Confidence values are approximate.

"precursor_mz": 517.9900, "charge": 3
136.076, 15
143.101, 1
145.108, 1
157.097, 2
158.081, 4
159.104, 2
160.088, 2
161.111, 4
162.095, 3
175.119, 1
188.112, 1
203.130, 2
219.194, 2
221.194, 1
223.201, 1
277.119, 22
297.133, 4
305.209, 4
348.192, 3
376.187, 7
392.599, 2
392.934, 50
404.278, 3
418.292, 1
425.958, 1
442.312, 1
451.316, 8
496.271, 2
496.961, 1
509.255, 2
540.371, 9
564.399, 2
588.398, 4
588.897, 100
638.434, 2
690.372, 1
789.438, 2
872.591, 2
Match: (ac)-AYVPPVK(itraq8)K(itraq8), 90%
PTMs: acetylation on the N-terminus, an iTRAQ 8-plex tag on K7 and an iTRAQ 8-plex tag on K8
Calculated monoisotopic mass: 1550.9646 Da
Error: -10.6 ppm
Explained intensity: 79%
From protein: Small ribosomal subunit protein uS10 domain-containing protein (PTTT1_LOCUS33164, A0A8J9X5R5)
Location: 2-9
Organism: Phaeodactylum tricornutum
Order taken from the database: A1-Y2, P5-V6
What each peak is: y1 451.316, y2^2 442.312, y4^2 540.371, y5^2 588.897, y5^3 392.934, y6^2 638.434, y6^3 425.958, b2 277.119, b3 376.187, a3 348.192, Y immonium 136.076

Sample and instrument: The sample analysed here came from Phaeodactylum tricornutum. Experimental condition: material: cells. Protein digestion was performed with trypsin. Instrument | LTQ Orbitrap Velos.